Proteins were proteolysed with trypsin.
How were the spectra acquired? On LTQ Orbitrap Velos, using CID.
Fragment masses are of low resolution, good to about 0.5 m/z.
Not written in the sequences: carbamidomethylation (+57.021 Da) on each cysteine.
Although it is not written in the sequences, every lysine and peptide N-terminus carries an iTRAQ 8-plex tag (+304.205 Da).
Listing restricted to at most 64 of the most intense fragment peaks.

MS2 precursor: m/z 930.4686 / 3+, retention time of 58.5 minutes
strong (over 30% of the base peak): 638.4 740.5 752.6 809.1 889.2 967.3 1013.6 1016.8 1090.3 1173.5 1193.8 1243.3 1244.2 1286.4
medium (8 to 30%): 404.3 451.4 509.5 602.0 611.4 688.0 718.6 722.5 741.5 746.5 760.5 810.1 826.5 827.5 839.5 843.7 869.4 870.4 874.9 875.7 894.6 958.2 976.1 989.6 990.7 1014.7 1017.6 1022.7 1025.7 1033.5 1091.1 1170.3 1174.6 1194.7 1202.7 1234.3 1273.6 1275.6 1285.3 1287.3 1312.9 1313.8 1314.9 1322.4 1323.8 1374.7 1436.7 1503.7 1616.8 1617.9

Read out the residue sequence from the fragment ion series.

The 3+ precursor at m/z 930.4686 corresponds to a neutral mass of 2788.384 Da.

y ladder, read from the C-terminal end, beginning with water plus a proton (19.018):
y1 451.4: +432.4 = K(+304.21)
y2 611.4: +160.0 = C(+57.02)
y3 740.5: +129.1 = E
y4 839.5: +99.0 = V
y6 1013.6: +174.1 = tentatively S + S
y7 1173.5: +159.9 = C(+57.02)
Last y ion to MH+: 1615.9 = residues not identified by this step

b series | from N-terminus | start H+ (1.007):
b1 404.3: +403.3 = V with the terminal +304.21
b(n) 746.5: +342.2 = a gap (could be R + W, in either order)
b(n) 1275.6: +529.1 = a gap (could be K(+304.21) + P, in either order)
b(n) 1374.7: +99.1 = V
b(n) 1503.7: +129.0 = E
b(n) 1616.8: +113.1 = L/I

Reading, N- to C-terminus: V(342.2 Da)(529.1 Da)VELC(174.1 Da)VECK (unresolved stretches are given as masses). Read L as L or I.

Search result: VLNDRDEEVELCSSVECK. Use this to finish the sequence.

LND weighs 342.154, for the gap of 342.2.
RDEE weighs 529.213, for the gap of 529.1.
SS weighs 174.064, for the gap of 174.1.
The whole peptide comes to 2788.383 Da, against 2788.384 measured.

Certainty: 0.99
Peaks accounted for: 451.4: y1, 611.4: y2, 740.5: y3, 839.5: y4, 1013.6: y6, 1173.5: y7, 1022.7: y14^2, 1193.8: y17^2, 404.3: b1, 746.5: b4, 509.5: b6^2, 1275.6: b8, 638.4: b8^2, 1374.7: b9, 688.0: b9^2, 1503.7: b10, 752.6: b10^2, 1616.8: b11, 809.1: b11^2, 889.2: b12^2, 976.1: b14^2, 1025.7: b15^2, 1090.3: b16^2, 1170.3: b17^2, 722.5: y3-H2O, 967.3: b14-H2O^2, 1016.8: b15-H2O^2, 989.6: a6, 741.5: y3 isotope, 1014.7: y6 isotope, 1174.6: y7 isotope, 1617.9: b11 isotope